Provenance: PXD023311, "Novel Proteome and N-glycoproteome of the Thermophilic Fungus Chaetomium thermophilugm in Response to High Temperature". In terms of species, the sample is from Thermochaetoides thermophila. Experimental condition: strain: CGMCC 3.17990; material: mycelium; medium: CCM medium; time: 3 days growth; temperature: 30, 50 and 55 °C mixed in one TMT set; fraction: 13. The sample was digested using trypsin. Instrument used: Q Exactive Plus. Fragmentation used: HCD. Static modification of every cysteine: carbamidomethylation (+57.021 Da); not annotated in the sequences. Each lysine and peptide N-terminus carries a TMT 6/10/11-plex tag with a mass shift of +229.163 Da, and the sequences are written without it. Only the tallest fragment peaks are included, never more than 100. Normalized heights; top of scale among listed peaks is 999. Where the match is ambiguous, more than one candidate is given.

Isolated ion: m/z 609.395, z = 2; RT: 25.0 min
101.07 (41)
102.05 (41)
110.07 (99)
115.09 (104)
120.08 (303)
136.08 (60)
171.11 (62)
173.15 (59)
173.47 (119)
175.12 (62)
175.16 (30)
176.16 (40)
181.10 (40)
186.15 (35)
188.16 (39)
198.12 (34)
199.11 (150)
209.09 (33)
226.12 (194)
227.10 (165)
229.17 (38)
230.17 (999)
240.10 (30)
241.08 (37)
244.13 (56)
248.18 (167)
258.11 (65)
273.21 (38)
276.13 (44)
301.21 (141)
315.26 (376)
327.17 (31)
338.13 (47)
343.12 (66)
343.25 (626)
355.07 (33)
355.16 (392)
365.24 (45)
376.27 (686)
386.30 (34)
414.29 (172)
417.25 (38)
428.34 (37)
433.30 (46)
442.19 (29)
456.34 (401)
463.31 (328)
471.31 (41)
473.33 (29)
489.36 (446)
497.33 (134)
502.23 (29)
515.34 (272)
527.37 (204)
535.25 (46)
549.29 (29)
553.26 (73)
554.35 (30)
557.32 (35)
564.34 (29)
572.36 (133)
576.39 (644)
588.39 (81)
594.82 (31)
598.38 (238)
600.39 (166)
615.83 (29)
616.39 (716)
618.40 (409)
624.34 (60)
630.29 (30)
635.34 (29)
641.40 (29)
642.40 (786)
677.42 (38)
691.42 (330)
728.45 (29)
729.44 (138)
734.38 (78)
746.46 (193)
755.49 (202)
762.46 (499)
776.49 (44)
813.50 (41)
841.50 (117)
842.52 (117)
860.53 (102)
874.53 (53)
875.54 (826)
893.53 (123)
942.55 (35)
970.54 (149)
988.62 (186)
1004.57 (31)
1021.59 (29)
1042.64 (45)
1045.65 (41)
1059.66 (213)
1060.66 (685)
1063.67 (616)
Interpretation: ILADLSK
How sure: 55%
Also possible: ILADISK - 40%
Leucine and isoleucine cannot be told apart here.
Precursor neutral mass: 1216.775 Da
Assigned peaks (first sequence):
- y1, 376.27
- y2, 463.31
- y3, 576.39
- y4, 691.42
- y5, 762.46
- y6, 875.54
- b1, 343.25
- b2, 456.34
- b3, 527.37
- b4, 642.40
- b5, 755.49
- b6, 842.52
- a1, 315.26
- a2, 428.34
- prec-H2O++, 600.39
- intact tag, 230.17